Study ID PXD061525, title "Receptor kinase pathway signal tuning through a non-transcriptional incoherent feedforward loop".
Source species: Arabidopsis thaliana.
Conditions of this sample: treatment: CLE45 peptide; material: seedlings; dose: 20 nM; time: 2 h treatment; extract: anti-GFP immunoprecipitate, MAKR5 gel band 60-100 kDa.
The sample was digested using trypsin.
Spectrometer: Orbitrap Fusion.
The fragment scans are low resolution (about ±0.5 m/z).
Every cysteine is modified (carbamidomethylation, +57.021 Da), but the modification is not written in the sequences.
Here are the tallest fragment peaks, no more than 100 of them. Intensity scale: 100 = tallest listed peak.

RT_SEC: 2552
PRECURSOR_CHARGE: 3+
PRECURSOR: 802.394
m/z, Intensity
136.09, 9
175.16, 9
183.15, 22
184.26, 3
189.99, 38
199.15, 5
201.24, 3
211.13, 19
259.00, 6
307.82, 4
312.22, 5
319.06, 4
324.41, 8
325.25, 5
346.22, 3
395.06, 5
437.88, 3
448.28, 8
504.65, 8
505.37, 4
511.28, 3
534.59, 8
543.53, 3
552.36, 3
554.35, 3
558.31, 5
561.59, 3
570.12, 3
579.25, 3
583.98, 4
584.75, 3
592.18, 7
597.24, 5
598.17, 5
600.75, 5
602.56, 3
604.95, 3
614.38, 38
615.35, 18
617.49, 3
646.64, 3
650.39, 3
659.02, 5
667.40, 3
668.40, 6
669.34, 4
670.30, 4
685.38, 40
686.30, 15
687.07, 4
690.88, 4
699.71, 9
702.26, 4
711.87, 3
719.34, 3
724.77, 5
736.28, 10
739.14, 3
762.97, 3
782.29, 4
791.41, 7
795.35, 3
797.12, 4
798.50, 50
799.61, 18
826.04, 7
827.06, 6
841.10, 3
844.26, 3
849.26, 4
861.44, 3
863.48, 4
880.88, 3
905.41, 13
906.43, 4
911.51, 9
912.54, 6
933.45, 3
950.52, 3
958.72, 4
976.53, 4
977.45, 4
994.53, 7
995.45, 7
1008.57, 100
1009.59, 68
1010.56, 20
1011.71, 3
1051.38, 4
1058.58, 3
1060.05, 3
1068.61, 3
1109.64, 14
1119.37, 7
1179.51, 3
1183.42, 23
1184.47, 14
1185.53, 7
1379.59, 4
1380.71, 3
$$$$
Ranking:
#1 (+42.01)-M(+15.99)EESKQNYDLTPLIAPNLDR	firm, 99%
Mods: acetylation on the N-terminus and oxidation on M1; Monoisotopic mass: 2404.1580 Da; Explained intensity: 61%; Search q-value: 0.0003; Organism: Arabidopsis thaliana; Order not shown by the fragments: S4-Q6, P16-L18
Ions assigned: y9 at 1008.57, y9 isotope at 1009.59, y7 at 798.50, y6 at 685.38, b1 at 189.99, y5 at 614.38, b9 at 1183.42, y7 isotope at 799.61, y5 isotope at 615.35, y6 isotope at 686.30, b9 isotope at 1184.47, y10 at 1109.64, b7 at 905.41, y1 at 175.16, y8 at 911.51, b11++ at 699.71, immonium Y at 136.09, b8++ at 534.59, b3 at 448.28, b6 at 791.41, y6-NH3 at 668.40, y8 isotope at 912.54, b2 at 319.06, b11-H2O at 1379.59, b8-NH3 at 1051.38, b7 isotope at 906.43, b11-H2O isotope at 1380.71, y6-H2O at 667.40, b18++ at 1058.58